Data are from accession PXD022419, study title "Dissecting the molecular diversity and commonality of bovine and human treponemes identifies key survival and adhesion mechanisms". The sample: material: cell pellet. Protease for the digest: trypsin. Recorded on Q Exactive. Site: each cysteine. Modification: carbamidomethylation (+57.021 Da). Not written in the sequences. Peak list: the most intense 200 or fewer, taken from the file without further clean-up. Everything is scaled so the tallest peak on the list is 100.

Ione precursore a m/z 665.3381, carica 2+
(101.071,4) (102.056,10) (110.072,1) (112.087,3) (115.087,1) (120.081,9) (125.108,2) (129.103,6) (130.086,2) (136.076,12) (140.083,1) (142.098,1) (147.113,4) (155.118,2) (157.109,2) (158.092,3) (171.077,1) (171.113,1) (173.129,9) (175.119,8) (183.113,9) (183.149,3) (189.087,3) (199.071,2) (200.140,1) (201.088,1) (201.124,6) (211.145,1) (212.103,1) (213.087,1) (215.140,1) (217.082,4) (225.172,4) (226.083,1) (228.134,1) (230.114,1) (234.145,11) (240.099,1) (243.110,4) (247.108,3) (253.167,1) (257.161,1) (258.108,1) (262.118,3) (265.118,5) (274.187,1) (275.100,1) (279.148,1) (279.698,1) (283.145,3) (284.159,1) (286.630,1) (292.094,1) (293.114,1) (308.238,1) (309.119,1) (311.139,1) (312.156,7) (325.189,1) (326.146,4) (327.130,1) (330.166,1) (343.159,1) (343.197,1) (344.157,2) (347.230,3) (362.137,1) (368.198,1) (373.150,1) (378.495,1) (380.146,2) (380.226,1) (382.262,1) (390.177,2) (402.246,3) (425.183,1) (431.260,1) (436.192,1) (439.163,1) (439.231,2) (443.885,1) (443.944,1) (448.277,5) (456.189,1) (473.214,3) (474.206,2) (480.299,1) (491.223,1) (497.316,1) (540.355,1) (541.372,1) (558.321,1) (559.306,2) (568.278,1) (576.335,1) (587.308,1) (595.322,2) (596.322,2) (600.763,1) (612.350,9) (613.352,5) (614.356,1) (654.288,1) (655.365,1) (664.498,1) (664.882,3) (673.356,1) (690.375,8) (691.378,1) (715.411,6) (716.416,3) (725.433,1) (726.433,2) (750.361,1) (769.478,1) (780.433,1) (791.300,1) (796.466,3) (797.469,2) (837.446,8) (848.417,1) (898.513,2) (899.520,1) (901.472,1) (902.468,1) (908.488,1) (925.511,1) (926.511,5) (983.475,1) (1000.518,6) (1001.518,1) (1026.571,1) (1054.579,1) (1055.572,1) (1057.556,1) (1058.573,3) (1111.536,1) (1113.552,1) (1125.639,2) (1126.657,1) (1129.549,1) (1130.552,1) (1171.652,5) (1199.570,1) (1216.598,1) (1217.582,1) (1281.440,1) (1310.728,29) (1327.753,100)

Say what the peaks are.
147.113 is y1, 234.145 is y2, 347.230 is y3, 448.277 is y4, 576.335 is y5, 690.375 is y6, 837.446 is y7, 1000.518 is y8, 1129.549 is y9, 201.124 is b2, 330.166 is b3, 129.103 is y1-H2O, 130.086 is y1-NH3, 558.321 is y5-H2O, 559.306 is y5-NH3, 673.356 is y6-NH3, 983.475 is y8-NH3, 1111.536 is y9-H2O, 183.113 is b2-H2O, 312.156 is b3-H2O, 173.129 is a2, 325.189 is int(QTI-H2O), 326.146 is int(NQT-H2O), 343.197 is int(QTI), 344.157 is int(NQT), 362.137 is int(SEY-H2O), 380.146 is int(SEY), 390.177 is int(FNQ), 425.183 is int(YFN), 491.223 is int(FNQT), 101.071 is imm Q, 102.056 is imm E, 120.081 is imm F, 136.076 is imm Y, 691.378 is y6+i, 1001.518 is y8+i, 1130.552 is y9+i

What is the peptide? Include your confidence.
LSEYFNQTISK
Reliability: 0.99
Another precursor seems to contribute: RLGVADIAEQVR/2 at m/z 663.88, with 175.119 is y1, 274.187 is y2, 402.246 is y3, 497.316 is b5, 612.350 is b6, 715.411 is y6, 725.433 is b7, 796.466 is b8, 901.472 is y8, 925.511 is b9